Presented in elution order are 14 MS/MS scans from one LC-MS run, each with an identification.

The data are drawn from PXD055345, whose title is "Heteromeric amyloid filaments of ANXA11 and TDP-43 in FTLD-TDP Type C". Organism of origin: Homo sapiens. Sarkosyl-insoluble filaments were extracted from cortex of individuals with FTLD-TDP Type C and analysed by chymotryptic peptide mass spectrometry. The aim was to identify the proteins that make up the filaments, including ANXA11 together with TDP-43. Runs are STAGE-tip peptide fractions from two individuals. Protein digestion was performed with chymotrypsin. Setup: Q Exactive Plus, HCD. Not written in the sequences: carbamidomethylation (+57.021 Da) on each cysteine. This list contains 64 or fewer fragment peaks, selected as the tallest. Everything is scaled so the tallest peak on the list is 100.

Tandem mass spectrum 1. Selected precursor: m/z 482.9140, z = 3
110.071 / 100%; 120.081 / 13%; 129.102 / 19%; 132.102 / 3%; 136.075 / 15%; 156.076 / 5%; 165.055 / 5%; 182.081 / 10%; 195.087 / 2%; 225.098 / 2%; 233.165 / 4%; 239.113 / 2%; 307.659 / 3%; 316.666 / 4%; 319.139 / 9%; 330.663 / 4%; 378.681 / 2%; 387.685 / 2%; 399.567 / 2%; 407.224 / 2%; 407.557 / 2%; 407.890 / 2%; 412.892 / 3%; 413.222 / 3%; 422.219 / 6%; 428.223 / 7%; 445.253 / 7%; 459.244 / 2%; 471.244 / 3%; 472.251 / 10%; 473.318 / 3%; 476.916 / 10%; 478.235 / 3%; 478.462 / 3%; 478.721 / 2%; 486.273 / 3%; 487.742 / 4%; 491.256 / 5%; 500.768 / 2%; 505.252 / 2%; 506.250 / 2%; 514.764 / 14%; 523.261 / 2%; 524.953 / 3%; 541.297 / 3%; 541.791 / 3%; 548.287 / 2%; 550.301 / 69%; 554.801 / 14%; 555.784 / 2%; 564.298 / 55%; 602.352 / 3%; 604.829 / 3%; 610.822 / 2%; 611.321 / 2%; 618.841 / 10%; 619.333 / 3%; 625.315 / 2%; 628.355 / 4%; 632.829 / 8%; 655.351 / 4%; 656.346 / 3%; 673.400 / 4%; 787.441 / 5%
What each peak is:
- Imm-H, 110.071
- Imm-Y, 136.075
- y1, 182.081
- y2, 319.139
- b4, 472.251
- y10++, 487.742
- b11-NH3++, 506.250
- b11++, 514.764
- b12-NH3++, 555.784
- b12++, 564.298
- b13++, 632.829
Peptide call: RTVDGTARGGGVHY picked at isotope +1 (confidence 90%)
Source protein: Sodium/calcium exchanger 2 (SLC8A2, Q9UPR5)
Taxon: Homo sapiens

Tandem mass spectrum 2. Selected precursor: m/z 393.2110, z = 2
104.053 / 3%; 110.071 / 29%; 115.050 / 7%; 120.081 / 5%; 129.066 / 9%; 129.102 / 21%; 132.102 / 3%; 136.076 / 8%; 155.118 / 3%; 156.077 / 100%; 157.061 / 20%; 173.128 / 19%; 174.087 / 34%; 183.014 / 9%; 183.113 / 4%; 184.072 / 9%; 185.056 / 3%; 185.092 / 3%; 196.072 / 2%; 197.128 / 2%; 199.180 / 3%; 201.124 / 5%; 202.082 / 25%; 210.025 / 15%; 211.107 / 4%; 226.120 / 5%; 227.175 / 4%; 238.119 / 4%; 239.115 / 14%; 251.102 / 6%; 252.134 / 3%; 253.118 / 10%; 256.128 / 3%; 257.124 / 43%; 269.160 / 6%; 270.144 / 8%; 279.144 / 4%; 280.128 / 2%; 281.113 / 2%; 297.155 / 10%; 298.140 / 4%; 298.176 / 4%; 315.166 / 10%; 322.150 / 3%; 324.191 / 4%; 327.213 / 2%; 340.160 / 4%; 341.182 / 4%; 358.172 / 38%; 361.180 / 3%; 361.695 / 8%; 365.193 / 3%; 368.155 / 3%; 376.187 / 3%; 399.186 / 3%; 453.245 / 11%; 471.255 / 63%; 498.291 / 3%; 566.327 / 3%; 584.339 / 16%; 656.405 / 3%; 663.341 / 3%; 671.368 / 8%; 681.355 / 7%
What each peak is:
- Imm-H, 110.071
- y1, 156.077
- SI-CO internal, 173.128
- a2, 174.087
- SI-H2O internal, 183.113
- b2-H2O, 184.072
- b2-NH3, 185.056
- IL-CO internal, 199.180
- SI internal, 201.124
- b2, 202.082
- IL internal, 227.175
- y2-H2O, 239.115
- y2, 257.124
- b3-H2O, 297.155
- b3-NH3, 298.140
- b3, 315.166
- y3-H2O, 340.160
- y3, 358.172
- y4-H2O, 453.245
- y4, 471.255
- y5-H2O, 566.327
- y5, 584.339
- y6, 671.368
Peptide call: NSILTTH (confidence 99%)

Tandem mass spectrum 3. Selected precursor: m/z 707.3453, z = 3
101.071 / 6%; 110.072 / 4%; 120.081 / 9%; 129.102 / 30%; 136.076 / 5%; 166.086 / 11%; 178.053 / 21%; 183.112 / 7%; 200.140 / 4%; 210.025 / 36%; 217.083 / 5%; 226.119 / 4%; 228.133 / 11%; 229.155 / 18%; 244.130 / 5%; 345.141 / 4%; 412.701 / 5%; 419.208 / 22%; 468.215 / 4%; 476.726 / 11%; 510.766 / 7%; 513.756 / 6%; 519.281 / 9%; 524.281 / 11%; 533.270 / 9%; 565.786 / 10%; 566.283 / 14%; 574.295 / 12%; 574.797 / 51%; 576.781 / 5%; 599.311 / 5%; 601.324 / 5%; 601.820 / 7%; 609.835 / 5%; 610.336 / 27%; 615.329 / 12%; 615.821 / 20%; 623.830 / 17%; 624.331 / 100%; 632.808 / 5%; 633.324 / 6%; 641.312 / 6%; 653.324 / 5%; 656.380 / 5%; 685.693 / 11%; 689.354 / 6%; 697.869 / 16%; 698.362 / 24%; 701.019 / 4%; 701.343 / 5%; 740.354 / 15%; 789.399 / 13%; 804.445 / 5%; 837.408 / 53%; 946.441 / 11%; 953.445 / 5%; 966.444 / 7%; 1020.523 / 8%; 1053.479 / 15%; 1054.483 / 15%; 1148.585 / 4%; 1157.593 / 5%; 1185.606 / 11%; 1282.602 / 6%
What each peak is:
- Imm-Q, 101.071
- Imm-H, 110.072
- Imm-Y, 136.076
- a2, 200.140
- b2, 228.133
- b7++, 412.701
- y7++, 419.208
- b8-NH3++, 468.215
- b8++, 476.726
- y4, 524.281
- b9++, 533.270
- b10++, 576.781
- b11++, 641.312
- y5, 653.324
- y6, 740.354
- y7, 837.408
- y8, 966.444
- y9, 1053.479
- y9 13C, 1054.483
Peptide call: LNKDTHDQLSEPSEVRSY picked at isotope +2 (confidence 99%)
Source protein: Plectin (PLEC, Q15149)
Taxon: Homo sapiens

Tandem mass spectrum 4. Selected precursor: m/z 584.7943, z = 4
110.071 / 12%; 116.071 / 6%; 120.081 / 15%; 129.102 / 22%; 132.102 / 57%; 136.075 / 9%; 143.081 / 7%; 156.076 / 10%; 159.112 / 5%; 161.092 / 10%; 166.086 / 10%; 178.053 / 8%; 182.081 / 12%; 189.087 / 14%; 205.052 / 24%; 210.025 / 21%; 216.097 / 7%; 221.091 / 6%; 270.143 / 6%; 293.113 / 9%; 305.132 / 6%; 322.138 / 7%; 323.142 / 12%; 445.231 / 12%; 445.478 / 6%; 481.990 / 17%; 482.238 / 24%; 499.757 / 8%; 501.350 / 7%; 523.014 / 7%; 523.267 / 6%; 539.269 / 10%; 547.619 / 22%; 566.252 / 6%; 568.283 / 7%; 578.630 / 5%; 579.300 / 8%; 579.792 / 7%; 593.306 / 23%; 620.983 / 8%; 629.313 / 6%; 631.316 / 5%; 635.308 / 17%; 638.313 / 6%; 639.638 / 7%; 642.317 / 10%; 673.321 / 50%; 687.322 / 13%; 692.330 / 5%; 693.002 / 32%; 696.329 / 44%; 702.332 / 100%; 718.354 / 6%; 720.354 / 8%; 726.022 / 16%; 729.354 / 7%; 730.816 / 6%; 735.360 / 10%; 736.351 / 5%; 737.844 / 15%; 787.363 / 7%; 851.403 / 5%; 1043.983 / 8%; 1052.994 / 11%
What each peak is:
- y1, 132.102
- a2, 161.092
- b2, 189.087
- b11++, 579.300
- b18+++, 635.308
- b19+++, 673.321
- b20+++, 702.332
- b21+++, 735.360
- b14++, 737.844
- b20-H2O++, 1043.983
- b20++, 1052.994
Peptide call: STSQKISRPGDSDDSRSVNSVL picked at isotope +1 (confidence 90%)
Source protein: Heterogeneous nuclear ribonucleoprotein L (HNRNPL, P14866)
Taxon: Homo sapiens

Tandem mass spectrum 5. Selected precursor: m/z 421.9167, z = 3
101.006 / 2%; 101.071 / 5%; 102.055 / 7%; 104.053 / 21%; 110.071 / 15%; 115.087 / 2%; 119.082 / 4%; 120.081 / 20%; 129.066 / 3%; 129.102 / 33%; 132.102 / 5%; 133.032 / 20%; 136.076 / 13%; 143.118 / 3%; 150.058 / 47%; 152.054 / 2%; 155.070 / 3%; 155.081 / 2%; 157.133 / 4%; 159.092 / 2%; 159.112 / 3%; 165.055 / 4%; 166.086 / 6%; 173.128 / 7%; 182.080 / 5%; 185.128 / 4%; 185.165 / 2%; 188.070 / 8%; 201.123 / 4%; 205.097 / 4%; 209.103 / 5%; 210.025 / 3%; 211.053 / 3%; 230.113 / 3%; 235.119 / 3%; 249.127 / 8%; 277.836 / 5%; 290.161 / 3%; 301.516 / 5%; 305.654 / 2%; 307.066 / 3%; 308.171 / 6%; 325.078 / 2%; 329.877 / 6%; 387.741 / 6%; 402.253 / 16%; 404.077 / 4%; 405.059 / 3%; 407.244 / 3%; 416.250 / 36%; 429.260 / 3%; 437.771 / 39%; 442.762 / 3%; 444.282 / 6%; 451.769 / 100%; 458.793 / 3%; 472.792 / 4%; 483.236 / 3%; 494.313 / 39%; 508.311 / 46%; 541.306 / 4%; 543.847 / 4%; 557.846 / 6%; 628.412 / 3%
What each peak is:
- a2, 101.071
- Imm-M, 104.053
- Imm-H, 110.071
- b3-H2O++, 120.081
- b2, 129.066
- y1, 150.058
- AL-CO internal, 157.133
- AL internal, 185.128
- HA internal, 209.103
- PH internal, 235.119
- y2, 249.127
- b8-H2O++, 407.244
- b8++, 416.250
- b9-H2O++, 442.762
- b9++, 451.769
- b10++, 508.311
- b11++, 557.846
Peptide call: GAKIRAPHALVM (confidence 90%)
Source protein: Peroxisomal membrane protein 4 (PXMP4, Q9Y6I8)
Taxon: Homo sapiens

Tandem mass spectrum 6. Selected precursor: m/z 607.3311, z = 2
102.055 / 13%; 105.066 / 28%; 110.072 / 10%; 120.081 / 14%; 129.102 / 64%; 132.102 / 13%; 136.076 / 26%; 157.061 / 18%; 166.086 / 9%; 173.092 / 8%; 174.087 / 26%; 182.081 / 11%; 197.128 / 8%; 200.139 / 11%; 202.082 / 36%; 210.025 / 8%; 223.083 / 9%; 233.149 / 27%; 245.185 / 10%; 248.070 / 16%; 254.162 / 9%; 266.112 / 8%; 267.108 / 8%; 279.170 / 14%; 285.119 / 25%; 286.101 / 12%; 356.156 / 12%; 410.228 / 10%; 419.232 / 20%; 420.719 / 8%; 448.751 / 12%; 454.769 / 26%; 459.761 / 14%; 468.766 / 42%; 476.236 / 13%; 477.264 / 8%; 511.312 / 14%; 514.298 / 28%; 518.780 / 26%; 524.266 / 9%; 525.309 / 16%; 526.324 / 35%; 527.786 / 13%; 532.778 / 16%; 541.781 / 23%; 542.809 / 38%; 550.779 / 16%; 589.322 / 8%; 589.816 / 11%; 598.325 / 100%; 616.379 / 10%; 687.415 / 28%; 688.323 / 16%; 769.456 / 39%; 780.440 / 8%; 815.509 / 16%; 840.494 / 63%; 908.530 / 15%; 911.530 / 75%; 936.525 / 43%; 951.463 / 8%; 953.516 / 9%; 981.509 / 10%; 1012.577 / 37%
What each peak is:
- y1, 132.102
- TA internal, 173.092
- a2, 174.087
- PV internal, 197.128
- b2, 202.082
- y2, 233.149
- RP internal, 254.162
- b3-H2O, 285.119
- b3-NH3, 286.101
- b4-H2O, 356.156
- y5, 526.324
- b11-H2O++, 532.778
- b11++, 541.781
- parent-H2O++, 598.325
- y7, 769.456
- y8, 840.494
- y9, 911.530
- a10, 953.516
- b10, 981.509
- y10, 1012.577
Peptide call: NSTAASRPPVTL (confidence 99%)

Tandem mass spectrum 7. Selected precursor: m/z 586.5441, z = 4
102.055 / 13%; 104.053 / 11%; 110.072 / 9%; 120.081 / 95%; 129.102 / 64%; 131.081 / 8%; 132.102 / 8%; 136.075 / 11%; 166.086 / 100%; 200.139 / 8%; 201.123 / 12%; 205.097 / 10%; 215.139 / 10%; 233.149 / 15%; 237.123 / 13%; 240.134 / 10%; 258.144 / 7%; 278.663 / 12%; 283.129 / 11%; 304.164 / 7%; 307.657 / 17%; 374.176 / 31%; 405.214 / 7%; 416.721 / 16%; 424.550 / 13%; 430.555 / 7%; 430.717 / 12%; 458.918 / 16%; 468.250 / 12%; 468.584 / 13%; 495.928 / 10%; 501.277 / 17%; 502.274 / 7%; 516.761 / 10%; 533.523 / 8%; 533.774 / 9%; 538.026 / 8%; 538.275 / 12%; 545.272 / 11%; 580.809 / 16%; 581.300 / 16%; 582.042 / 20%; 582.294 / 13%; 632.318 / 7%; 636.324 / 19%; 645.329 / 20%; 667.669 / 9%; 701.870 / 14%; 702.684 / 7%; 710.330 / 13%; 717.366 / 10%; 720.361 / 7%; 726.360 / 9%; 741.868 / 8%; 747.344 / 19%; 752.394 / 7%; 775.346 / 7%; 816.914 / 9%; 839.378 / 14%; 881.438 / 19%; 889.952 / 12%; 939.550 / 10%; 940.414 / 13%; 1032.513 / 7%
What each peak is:
- Imm-E, 102.055
- Imm-M, 104.053
- Imm-F, 120.081
- y1, 166.086
- AK internal, 200.139
- LT internal, 215.139
- y2, 237.123
- EK-H2O internal, 240.134
- EK internal, 258.144
- b5-H2O++, 307.657
- b6++, 374.176
- b11+++, 430.555
- b7++, 430.717
- b12+++, 468.250
- b12+++ 13C, 468.584
- b4, 501.277
- b9++, 516.761
- b10++, 580.809
- parent-NH3++++, 582.042
- parent-NH3++++ 13C, 582.294
- b5, 632.318
- b11-H2O++, 636.324
- b11++, 645.329
- b12++, 701.870
- b18+++, 702.684
- y6, 710.330
- b19+++, 726.360
- y13++, 741.868
- b6, 747.344
- b13++, 752.394
- b14++, 816.914
- y7, 839.378
- b15++, 881.438
- b9, 1032.513
Peptide call: SREKMDLTAKELTEEKESAF picked at isotope +1 (confidence 99%)
Source protein: Malate dehydrogenase, cytoplasmic (MDH1, P40925)
Taxon: Homo sapiens

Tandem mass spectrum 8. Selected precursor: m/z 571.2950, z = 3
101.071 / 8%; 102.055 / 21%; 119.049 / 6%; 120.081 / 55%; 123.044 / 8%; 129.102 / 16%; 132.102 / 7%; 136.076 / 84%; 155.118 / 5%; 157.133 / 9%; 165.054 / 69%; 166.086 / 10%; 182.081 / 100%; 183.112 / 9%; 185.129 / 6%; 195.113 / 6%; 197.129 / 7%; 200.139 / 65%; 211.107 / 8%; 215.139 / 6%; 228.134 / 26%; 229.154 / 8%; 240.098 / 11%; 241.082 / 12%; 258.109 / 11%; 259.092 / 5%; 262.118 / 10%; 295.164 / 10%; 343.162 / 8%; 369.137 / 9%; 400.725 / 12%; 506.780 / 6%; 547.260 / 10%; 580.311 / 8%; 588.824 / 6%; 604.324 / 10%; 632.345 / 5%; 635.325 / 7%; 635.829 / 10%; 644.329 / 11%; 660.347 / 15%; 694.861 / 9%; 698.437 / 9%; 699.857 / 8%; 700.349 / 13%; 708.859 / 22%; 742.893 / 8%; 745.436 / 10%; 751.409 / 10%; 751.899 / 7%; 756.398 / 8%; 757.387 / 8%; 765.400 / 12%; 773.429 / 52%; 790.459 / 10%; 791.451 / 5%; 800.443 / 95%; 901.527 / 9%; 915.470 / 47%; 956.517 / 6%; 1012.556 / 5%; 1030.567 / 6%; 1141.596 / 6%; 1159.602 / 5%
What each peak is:
- Imm-Q, 101.071
- Imm-E, 102.055
- Imm-F, 120.081
- Imm-Y, 136.076
- y1, 182.081
- EQ-H2O internal, 240.098
- EE-H2O internal, 241.082
- EQ internal, 258.109
- EE internal, 259.092
- b2, 262.118
- y2, 295.164
- b8-H2O++, 506.780
- b4, 547.260
- b9++, 580.311
- b10-H2O++, 635.325
- b10-NH3++, 635.829
- b10++, 644.329
- b5, 660.347
- b11-H2O++, 699.857
- b11-NH3++, 700.349
- b11++, 708.859
- a6, 745.436
- b6-NH3, 756.398
- b12++, 765.400
- b6, 773.429
- b7, 901.527
- b8-H2O, 1012.556
- b8, 1030.567
- b9-H2O, 1141.596
- b9, 1159.602
Peptide call: FNERILKEEQELY picked at isotope +1 (confidence 99%)
Source protein: Unconventional myosin-VI (MYO6, Q9UM54)
Taxon: Homo sapiens

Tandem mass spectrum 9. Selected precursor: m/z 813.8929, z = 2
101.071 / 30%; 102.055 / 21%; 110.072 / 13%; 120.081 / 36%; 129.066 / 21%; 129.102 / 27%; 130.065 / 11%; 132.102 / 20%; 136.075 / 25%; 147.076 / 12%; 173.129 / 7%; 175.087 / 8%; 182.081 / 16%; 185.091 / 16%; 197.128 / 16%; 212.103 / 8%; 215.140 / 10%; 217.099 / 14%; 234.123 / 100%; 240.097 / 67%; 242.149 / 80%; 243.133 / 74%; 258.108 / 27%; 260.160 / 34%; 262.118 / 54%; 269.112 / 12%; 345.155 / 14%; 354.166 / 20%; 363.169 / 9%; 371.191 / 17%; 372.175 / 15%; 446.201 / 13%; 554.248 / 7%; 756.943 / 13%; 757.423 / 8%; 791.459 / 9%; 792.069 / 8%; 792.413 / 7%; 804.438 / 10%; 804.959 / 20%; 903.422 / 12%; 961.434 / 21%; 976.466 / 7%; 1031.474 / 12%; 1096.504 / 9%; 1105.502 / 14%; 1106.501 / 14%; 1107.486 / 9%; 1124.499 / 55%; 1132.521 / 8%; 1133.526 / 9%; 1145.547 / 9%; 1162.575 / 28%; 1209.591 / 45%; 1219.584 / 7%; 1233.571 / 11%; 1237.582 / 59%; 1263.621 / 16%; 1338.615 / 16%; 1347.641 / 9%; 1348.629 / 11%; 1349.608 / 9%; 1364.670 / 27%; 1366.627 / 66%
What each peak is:
- Imm-Q, 101.071
- Imm-E, 102.055
- Imm-F, 120.081
- y1, 132.102
- Imm-Y, 136.075
- a2, 234.123
- EQ-H2O internal, 240.097
- y2-H2O, 242.149
- y2-NH3, 243.133
- EQ internal, 258.108
- y2, 260.160
- b2, 262.118
- b3-H2O, 345.155
- b3, 363.169
- y3-H2O, 371.191
- y3-NH3, 372.175
- b4-H2O, 446.201
- b8, 961.434
- a9, 1096.504
- b9, 1124.499
- y9-NH3, 1145.547
- y9, 1162.575
- a10, 1209.591
- b10-H2O, 1219.584
- b10, 1237.582
- y10, 1263.621
- y11-NH3, 1347.641
- b11-NH3, 1349.608
- y11, 1364.670
- b11, 1366.627
Peptide call: NFTTPRDEYIEQL picked at isotope +1 (confidence 99%)
Source protein: Cytoskeleton-associated protein 5 (CKAP5, Q14008)
Taxon: Homo sapiens

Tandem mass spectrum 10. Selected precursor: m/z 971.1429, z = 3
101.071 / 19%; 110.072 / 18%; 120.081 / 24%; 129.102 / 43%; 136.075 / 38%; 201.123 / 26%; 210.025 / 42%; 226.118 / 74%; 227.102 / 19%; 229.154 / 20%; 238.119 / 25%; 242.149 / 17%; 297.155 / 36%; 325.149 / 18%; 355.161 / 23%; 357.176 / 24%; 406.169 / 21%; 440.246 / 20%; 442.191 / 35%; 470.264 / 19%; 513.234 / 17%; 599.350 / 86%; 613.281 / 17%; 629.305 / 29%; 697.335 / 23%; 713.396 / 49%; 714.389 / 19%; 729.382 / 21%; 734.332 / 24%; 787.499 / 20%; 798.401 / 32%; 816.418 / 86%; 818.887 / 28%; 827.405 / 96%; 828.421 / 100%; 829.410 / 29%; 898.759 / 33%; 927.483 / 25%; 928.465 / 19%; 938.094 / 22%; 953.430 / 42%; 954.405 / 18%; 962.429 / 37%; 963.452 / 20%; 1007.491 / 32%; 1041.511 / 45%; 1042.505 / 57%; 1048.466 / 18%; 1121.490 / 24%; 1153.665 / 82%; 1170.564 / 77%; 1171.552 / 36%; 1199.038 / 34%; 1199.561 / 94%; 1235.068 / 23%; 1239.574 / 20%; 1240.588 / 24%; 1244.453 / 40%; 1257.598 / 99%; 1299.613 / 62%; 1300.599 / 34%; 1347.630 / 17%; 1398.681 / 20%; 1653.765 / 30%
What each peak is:
- Imm-Q, 101.071
- a2, 201.123
- PE internal, 227.102
- PEQ internal, 355.161
- SPEQ internal, 442.191
- y5, 599.350
- PGTVEE internal, 613.281
- b12++, 629.305
- b14-H2O++, 697.335
- y6, 713.396
- b7, 729.382
- b8-H2O, 798.401
- b8, 816.418
- y15-NH3++, 818.887
- y15++, 827.405
- y7, 828.421
- y8, 927.483
- b10, 1042.505
- b11, 1170.564
- b12-H2O, 1239.574
- b12-NH3, 1240.588
- b12, 1257.598
- y11, 1299.613
- y12, 1398.681
Peptide call: DLSRGLSSPEQSPGTVEENVDNPRVDL picked at isotope +1 (confidence 90%)
Source protein: Ras-specific guanine nucleotide-releasing factor 2 (RASGRF2, O14827)
Taxon: Homo sapiens

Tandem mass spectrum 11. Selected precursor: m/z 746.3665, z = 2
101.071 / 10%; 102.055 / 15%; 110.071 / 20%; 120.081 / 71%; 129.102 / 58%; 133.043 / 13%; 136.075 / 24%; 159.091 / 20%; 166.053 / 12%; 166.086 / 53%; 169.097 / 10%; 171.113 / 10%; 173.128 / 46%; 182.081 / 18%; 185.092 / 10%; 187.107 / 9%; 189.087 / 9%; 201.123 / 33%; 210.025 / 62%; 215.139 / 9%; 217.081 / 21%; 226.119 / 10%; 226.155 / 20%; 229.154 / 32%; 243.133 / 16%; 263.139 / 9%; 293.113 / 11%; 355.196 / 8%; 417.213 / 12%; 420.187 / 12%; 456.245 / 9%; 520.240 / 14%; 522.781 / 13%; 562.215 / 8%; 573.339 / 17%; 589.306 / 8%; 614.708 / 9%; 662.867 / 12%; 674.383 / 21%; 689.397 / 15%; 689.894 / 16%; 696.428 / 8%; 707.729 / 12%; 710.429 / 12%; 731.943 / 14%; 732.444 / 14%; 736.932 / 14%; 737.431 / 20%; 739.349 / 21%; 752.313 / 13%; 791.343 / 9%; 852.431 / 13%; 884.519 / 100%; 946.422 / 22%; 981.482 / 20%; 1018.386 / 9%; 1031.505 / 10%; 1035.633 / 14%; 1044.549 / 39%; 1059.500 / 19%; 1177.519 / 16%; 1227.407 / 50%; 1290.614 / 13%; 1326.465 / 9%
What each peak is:
- Imm-E, 102.055
- Imm-F, 120.081
- Imm-C(cam), 133.043
- y9++, 522.781
- y5, 573.339
- y6, 674.383
- y8, 884.519
- y9, 1044.549
Peptide call: AN(deam)GGFCPITGERVL (confidence 90%)
Source protein: Glutaminase kidney isoform, mitochondrial (GLS, O94925)
Taxon: Homo sapiens

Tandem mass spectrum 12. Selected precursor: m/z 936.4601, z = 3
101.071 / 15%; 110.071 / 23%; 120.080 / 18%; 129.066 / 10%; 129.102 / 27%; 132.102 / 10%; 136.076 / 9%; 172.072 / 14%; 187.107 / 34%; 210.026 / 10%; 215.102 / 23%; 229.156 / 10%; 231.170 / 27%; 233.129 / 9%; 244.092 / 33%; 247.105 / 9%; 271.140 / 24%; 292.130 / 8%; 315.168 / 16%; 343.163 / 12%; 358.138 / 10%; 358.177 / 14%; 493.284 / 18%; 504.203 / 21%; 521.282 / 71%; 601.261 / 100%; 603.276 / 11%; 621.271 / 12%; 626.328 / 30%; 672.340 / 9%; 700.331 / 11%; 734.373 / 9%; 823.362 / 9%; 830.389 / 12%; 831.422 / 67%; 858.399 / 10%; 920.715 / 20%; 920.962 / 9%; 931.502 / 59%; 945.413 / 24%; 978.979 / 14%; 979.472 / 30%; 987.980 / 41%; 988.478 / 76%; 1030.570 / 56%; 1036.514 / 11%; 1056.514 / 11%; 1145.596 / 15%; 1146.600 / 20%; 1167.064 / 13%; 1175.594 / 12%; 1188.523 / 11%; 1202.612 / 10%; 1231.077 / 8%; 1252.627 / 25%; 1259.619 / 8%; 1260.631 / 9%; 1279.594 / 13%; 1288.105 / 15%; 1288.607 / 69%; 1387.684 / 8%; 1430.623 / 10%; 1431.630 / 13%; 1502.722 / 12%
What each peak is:
- Imm-Q, 101.071
- Imm-H, 110.071
- GA internal, 129.066
- y1, 132.102
- Imm-Y, 136.076
- b2, 172.072
- DV-CO internal, 187.107
- DV internal, 215.102
- y2, 231.170
- QD internal, 244.092
- b3, 271.140
- YGA internal, 292.130
- GADV internal, 343.163
- N(deam)GGQ internal, 358.138
- b7-H2O++, 358.177
- a5, 493.284
- b5, 521.282
- PPYGAD internal, 601.261
- PYGADV internal, 603.276
- y7, 734.373
- y8, 831.422
- b9, 931.502
- b19-H2O++, 978.979
- b19-NH3++, 979.472
- b19++, 987.980
- b19++ 13C, 988.478
- b10, 1030.570
- b20++, 1036.514
- b11, 1145.596
- b11 13C, 1146.600
- y11, 1175.594
- b12, 1202.612
- b13, 1259.619
- b13 13C, 1260.631
- b25-NH3++, 1279.594
- b25++, 1288.105
- b25++ 13C, 1288.607
- b14, 1387.684
- b15, 1502.722
Peptide call: GNVIHPDVVVN(deam)GGQDQSKEPPYGADVL picked at isotope +2 (confidence 90%)
Source protein: Isoleucine--tRNA ligase, mitochondrial (IARS2, Q9NSE4)
Taxon: Homo sapiens

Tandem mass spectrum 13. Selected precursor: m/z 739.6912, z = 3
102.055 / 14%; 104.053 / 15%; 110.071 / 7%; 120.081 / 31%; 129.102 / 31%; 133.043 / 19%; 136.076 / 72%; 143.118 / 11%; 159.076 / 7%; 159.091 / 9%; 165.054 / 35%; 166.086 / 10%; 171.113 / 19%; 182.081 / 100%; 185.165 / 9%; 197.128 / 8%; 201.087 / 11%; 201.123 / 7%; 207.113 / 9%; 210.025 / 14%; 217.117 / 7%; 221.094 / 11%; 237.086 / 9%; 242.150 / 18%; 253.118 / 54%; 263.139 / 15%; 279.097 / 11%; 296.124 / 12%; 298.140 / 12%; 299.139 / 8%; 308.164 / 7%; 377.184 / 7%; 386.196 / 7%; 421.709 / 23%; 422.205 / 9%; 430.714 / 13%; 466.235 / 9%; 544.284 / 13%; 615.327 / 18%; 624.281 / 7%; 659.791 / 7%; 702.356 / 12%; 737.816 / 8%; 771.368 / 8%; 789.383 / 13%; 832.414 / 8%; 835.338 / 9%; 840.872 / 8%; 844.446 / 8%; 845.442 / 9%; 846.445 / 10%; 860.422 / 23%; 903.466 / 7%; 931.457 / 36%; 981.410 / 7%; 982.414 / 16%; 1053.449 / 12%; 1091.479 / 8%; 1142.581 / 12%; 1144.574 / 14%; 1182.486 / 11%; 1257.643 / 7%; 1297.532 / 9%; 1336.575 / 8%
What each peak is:
- Imm-C(cam), 133.043
- Imm-Y, 136.076
- VA-CO internal, 143.118
- AS internal, 159.076
- VA internal, 171.113
- y1, 182.081
- SL internal, 201.123
- GLA internal, 242.150
- y2, 253.118
- b6++, 308.164
- b8-H2O++, 386.196
- b9-H2O++, 421.709
- b9-NH3++, 422.205
- b9++, 430.714
- b10++, 466.235
- b5, 544.284
- b6, 615.327
- b13-H2O++, 624.281
- b14-H2O++, 659.791
- b7, 702.356
- b8-H2O, 771.368
- b8, 789.383
- b18++, 840.872
- b9, 860.422
- a10, 903.466
- b10, 931.457
- b11, 1091.479
- b14, 1336.575
Peptide call: SRSNVASSAACSSASSLGLGLAY picked at isotope +1 (confidence 99%)
Source protein: Alpha-internexin (INA, Q16352)
Taxon: Homo sapiens

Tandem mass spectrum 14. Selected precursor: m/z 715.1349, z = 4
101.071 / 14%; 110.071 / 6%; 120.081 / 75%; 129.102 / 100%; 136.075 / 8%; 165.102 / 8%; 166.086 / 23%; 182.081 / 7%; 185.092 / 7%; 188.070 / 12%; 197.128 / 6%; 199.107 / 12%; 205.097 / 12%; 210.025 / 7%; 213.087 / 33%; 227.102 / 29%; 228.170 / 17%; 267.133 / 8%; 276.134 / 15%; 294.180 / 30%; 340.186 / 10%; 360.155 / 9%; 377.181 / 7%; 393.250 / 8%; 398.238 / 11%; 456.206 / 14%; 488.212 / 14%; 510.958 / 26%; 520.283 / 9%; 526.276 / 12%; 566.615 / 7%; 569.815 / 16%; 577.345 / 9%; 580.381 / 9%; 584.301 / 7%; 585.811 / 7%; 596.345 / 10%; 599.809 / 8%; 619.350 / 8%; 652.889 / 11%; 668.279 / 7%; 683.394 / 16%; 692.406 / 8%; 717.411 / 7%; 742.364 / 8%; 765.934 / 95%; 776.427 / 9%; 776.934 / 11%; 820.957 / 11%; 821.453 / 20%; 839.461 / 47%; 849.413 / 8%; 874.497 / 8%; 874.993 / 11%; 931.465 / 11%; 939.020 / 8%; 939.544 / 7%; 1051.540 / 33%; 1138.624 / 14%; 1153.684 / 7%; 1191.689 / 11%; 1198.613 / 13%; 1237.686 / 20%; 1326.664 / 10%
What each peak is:
- Imm-Q, 101.071
- Imm-F, 120.081
- a2, 129.102
- y1, 166.086
- DP-CO internal, 185.092
- y3++, 197.128
- PE-CO internal, 199.107
- DP internal, 213.087
- PE internal, 227.102
- a3, 228.170
- FQ internal, 276.134
- y2, 294.180
- PEL internal, 340.186
- PDF internal, 360.155
- y3, 393.250
- PVGSD internal, 456.206
- PDFQ internal, 488.212
- y15+++, 510.958
- b11++, 526.276
- b6, 580.381
- y12++, 596.345
- b12++, 599.809
- y13++, 652.889
- y14++, 717.411
- y15++, 765.934
- y16-H2O++, 820.957
- b9-H2O, 821.453
- b9, 839.461
- b11, 1051.540
- y12, 1191.689
- b12, 1198.613
- b13, 1326.664
Peptide call: VGVKPVGSDPDFQPELSGAGSRLAVVKF picked at isotope +1 (confidence 90%)
Source protein: Thioredoxin-like protein 1 (TXNL1, O43396)
Taxon: Homo sapiens